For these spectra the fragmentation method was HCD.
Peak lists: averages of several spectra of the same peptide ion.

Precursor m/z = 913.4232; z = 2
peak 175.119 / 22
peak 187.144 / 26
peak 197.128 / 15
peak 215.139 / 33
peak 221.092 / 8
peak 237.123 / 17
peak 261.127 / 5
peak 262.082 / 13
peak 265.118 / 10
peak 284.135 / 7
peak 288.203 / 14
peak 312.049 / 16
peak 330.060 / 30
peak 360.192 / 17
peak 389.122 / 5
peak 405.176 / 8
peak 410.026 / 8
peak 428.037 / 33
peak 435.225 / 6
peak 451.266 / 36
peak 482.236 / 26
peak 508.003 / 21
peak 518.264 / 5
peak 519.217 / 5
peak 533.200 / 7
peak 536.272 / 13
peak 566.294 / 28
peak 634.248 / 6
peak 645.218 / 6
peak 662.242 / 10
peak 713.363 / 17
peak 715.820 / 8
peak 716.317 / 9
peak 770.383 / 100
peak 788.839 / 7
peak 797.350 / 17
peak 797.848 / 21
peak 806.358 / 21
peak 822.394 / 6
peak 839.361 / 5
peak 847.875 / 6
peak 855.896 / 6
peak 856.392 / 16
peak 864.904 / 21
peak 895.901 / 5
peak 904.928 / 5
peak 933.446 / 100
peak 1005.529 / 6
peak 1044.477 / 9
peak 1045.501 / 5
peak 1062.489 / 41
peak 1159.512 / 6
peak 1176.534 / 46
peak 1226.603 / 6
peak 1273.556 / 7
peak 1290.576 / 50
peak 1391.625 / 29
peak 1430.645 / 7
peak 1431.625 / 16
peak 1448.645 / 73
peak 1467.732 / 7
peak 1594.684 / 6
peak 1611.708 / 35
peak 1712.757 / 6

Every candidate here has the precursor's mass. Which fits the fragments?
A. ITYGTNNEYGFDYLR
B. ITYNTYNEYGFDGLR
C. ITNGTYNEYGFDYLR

The answer is ITYGTNNEYGFDYLR, option A. Matched b and y ions per candidate: 18 for A, 7 for B and 13 for C.

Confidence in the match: firm, 99%
Explained peaks:
m/z 933.446: y7
m/z 770.383: y6
m/z 1448.645: y12
m/z 1290.576: y10
m/z 1176.534: y9
m/z 1062.489: y8
m/z 451.266: y3
m/z 1611.708: y13
m/z 215.139: b2
m/z 1391.625: y11
m/z 566.294: y4
m/z 187.144: a2
m/z 175.119: y1
m/z 797.848: y13-NH3++
m/z 806.358: y13++
m/z 360.192: b3-H2O
m/z 713.363: y5
m/z 237.123: internal-TY-CO
m/z 797.350: y13-H2O++
m/z 1431.625: y12-NH3
m/z 197.128: b2-H2O
m/z 288.203: y2
m/z 536.272: b5
m/z 265.118: internal-TY
m/z 716.317: y12-NH3++
m/z 1044.477: y8-H2O
m/z 715.820: y12-H2O++
m/z 221.092: internal-YG
m/z 1430.645: y12-H2O
m/z 1273.556: y10-NH3
m/z 1712.757: y14
m/z 1594.684: y13-NH3
m/z 1159.512: y9-NH3
m/z 847.875: y14-H2O++
m/z 435.225: b4
m/z 518.264: b5-H2O